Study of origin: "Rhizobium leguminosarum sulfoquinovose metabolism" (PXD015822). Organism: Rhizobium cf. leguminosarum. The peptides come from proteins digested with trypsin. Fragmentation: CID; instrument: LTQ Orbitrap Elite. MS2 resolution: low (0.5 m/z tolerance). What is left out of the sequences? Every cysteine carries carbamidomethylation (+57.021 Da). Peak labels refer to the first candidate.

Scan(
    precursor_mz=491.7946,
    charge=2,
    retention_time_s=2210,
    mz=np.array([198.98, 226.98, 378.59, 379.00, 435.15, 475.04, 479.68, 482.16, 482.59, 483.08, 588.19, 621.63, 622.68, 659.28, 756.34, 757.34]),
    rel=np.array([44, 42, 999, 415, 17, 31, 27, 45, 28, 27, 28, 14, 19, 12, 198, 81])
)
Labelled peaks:
475.04 → y3 +YHR
588.19 → y4 +L
659.28 → y5 +A
756.34 → y6 +P
378.59 → y6^2
226.98 → b2 +LL
198.98 → a2
482.59 → prec-H2O^2
757.34 → y6 iso1
Putative IDs:
#1 LLPALYHR, firm, 99%
Modifications: none
Chemical formula: C47H75N13O10
Theoretical neutral mass: 981.5760 Da
Precursor error: -1.4 ppm
Bond coverage: 4 of 7
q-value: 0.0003
Precursor neutral mass: 981.575 Da
Order not fixed by the main ion series: Y6-R8